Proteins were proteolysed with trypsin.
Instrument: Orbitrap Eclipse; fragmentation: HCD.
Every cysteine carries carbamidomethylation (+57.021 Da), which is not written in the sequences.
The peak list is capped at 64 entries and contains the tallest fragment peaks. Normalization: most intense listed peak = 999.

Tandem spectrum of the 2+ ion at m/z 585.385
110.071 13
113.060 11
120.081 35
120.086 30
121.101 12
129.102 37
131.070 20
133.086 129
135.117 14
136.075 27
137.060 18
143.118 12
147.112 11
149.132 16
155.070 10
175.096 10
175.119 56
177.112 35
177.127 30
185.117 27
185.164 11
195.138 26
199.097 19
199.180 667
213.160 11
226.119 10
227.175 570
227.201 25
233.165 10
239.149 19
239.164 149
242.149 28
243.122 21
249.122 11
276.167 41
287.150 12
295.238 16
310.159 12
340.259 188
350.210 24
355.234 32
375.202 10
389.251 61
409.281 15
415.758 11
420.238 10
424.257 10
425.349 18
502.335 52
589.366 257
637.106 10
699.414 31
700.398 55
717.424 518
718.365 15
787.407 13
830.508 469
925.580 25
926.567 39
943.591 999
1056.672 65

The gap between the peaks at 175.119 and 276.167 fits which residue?
The two peaks differ by 101.048; this matches threonine (T), residue mass 101.048.

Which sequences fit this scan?
IILLQSLLTR (confidence 0.99)

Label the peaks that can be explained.
175.119 y1
199.180 a2
227.175 b2
242.149 internal LQ
276.167 y2
340.259 b3
350.210 y6-H2O^2+
355.234 internal LLQ
389.251 y3
415.758 y7^2+
502.335 y4
589.366 y5
699.414 y6-H2O
700.398 y6-NH3
717.424 y6
830.508 y7
925.580 y8-H2O
926.567 y8-NH3
943.591 y8
1056.672 y9

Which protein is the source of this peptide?
Multifunctional protein r (r, P05990), residues 858 to 867 (shared; other genes: 1).

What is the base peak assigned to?
At m/z 943.591: y8, corresponding to the last 8 residues (LLQSLLTR), charge 1+.

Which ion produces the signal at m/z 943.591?
The ion observed at m/z 943.591 is y8. It represents the last 8 residues (LLQSLLTR), charge 1+.